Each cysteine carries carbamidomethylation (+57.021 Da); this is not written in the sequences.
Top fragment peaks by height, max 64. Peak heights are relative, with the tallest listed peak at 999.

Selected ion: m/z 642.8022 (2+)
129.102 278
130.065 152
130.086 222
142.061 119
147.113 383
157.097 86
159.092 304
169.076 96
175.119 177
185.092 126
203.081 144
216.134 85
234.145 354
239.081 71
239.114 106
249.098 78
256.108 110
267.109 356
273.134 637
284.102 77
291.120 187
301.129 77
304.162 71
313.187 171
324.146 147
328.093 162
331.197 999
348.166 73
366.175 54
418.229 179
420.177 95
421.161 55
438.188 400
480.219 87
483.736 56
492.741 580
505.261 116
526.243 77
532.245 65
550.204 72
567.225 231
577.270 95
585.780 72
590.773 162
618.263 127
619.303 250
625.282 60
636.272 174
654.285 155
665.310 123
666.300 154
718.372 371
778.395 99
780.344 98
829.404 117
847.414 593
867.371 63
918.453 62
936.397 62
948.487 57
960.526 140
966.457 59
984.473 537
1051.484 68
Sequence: NWHEVNSSPSK
Probability: 99%
Bonds covered: 10 of 10 | Protein: Myomesin-2 (MYOM2, P54296) | Residues: 756-766 | Precursor neutral mass: 1283.590 Da | Order not shown by the fragments: none
Fragment assignments: y1 at 147.113, y2 at 234.145, y3 at 331.197, y4 at 418.229, y5 at 505.261, y6 at 619.303, y7 at 718.372, y8 at 847.414, y9 at 984.473, y9^2 at 492.741, y10^2 at 585.780, b2 at 301.129, b3 at 438.188, b4 at 567.225, b5 at 666.300, b6 at 780.344, b7 at 867.371, y1-18 at 129.102, y1-17 at 130.086, y2-18 at 216.134, y3-18 at 313.187, y8-18 at 829.404, y9-18 at 966.457, y9-18^2 at 483.736, y10-17^2 at 577.270, b2-17 at 284.102, b3-18 at 420.177, b3-17 at 421.161, b4-17 at 550.204, b8-18 at 936.397, a2 at 273.134, internal SP-28 at 157.097, internal SP at 185.092, internal HE-28 at 239.114, internal HE-18 at 249.098, internal HE at 267.109, internal WH at 324.146, internal HEV-18 at 348.166, internal HEV at 366.175, internal HEVN at 480.219, Imm-W at 159.092

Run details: The sample derives from Homo sapiens. Experimental condition: clinical group: histologically normal; time: adult; material: heart; extract: basic reversed-phase peptide fractionation; method: basic reversed-phase fractionation, LTQ Orbitrap Elite; fraction: 24. Digested with trypsin. The experiment used HCD for fragmentation.